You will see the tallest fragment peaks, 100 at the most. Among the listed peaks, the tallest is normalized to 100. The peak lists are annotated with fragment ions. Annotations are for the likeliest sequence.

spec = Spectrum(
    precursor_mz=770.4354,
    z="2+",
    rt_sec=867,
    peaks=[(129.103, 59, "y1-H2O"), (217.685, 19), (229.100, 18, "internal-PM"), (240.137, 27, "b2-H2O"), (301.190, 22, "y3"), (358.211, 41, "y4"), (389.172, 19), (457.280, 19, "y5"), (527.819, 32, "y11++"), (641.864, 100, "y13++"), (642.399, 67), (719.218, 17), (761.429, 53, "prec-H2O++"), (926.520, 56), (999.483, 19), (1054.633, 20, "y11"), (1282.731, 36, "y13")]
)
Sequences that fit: {"EKPMKGEVIAVGPGK": "fairly high"}
Elemental formula: C68H118N18O20S
Precursor error: +4.7 ppm
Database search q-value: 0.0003
Source protein: Co-chaperonin GroES (groES, A0A4P6HPJ2)
Position in protein: 33-47
Order not fixed by the main ion series: E1-K2, P3-M4, K5-A10, P13-K15

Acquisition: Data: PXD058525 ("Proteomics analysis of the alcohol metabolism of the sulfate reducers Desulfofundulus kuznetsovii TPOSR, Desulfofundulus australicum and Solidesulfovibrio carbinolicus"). Digestion enzyme: trypsin. Mass spectrometer: Orbitrap Exploris 480. Fragmentation method: HCD.